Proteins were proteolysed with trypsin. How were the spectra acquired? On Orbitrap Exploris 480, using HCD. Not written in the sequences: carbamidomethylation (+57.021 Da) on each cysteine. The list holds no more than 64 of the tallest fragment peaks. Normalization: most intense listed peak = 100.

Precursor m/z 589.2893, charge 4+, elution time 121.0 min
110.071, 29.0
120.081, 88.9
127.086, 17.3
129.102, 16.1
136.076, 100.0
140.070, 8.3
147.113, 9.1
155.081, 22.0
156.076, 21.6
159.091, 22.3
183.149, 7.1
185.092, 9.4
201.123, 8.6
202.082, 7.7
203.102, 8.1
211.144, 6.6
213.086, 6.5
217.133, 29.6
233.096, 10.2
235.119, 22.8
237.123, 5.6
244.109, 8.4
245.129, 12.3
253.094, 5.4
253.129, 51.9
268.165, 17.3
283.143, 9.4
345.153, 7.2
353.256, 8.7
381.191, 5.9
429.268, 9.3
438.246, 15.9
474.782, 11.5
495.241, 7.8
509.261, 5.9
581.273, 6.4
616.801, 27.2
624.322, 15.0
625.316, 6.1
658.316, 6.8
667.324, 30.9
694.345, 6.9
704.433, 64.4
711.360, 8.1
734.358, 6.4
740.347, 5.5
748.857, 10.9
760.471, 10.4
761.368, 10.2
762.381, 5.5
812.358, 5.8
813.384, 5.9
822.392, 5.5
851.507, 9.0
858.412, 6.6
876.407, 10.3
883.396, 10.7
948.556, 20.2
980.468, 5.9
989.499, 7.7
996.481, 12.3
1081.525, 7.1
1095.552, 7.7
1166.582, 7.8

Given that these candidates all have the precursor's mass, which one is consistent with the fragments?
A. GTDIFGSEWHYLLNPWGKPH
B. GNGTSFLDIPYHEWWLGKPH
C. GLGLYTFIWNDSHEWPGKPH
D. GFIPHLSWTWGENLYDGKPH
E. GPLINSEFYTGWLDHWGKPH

E

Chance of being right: 0.99
Annotation: Imm-H (110.07) | Imm-F (120.08) | a2 (127.09) | Imm-Y (136.08) | b2 (155.08) | y1 (156.08) | Imm-W (159.09) | int(PL-CO) (183.15) | int(NS) (202.08) | int(PL) (211.14) | y2-H2O (235.12) | int(GW) (244.11) | int(DH) (253.09) | y2 (253.13) | b3 (268.17) | int(TGW) (345.15) | y6^2+ (381.19) | y4 (438.25) | int(HWGK) (509.26) | y10^2+ (616.80) | y5 (624.32) | y11-H2O^2+ (658.32) | y11^2+ (667.32) | b7-NH3 (694.35) | b7 (711.36) | y12-NH3^2+ (740.35) | y12^2+ (748.86) | y13-H2O^2+ (813.38) | y13^2+ (822.39) | y7 (876.41) | y8 (989.50)